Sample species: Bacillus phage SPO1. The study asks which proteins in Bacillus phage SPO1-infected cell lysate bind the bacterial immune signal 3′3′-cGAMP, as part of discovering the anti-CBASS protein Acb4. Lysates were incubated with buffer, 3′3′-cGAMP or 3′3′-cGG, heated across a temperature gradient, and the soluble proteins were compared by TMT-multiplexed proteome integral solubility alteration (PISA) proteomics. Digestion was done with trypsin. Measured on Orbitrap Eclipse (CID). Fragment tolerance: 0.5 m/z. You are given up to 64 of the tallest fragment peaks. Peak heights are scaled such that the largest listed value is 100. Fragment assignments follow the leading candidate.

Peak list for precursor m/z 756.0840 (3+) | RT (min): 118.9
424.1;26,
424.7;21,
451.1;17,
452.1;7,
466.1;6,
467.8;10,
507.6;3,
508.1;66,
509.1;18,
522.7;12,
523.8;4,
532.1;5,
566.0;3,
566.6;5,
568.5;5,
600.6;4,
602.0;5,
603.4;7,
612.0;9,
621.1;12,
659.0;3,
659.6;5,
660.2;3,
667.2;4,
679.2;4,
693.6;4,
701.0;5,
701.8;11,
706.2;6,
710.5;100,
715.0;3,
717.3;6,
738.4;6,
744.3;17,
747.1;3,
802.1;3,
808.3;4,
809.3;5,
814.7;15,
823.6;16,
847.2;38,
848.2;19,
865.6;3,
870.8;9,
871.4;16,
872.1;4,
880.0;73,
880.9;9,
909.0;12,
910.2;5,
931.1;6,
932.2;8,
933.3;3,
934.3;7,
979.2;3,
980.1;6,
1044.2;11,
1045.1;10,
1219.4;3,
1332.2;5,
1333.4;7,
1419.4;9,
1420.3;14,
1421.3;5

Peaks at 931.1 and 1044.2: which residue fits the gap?
A residue mass of 113.1, that of leucine or isoleucine (L/I), matches the observed gap of 113.1.

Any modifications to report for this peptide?
Yes. The peptide carries the following: a TMTpro tag on the N-terminus and a TMTpro tag on K16.

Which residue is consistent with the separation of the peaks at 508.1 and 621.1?
The observed gap, 113.0, agrees with the residue mass of leucine or isoleucine (L/I), 113.1.

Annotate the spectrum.
451.1 [y1]; 508.1 [y2]; 621.1 [y3]; 847.2 [y5]; 424.1 [y5^2]; 934.3 [y6]; 467.8 [y6^2]; 612.0 [y9^2]; 602.0 [b3]; 802.1 [b5]; 931.1 [b6]; 1044.2 [b7]; 522.7 [b7^2]; 566.0 [b8^2]; 1332.2 [b10]; 1419.4 [b11]; 710.5 [b11^2]; 880.0 [b14^2]; 600.6 [b9-H2O^2]; 870.8 [b14-H2O^2]; 823.6 [b13^2 or y13-H2O^2]; 509.1 [y2 isotope]; 848.2 [y5 isotope]

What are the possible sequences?
[TMTpro]-PAESIEISSNSPEIGK[TMTpro] - 0.99

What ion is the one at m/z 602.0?
The m/z 602.0 peak is b3, meaning the first 3 residues (PAE), charge 1+.

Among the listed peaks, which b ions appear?
b3, b5, b6, b7, b8, b10, b11 and b14.

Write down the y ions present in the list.
y1, y2, y3, y5, y6 and y9.

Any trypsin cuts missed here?
No missed cleavages.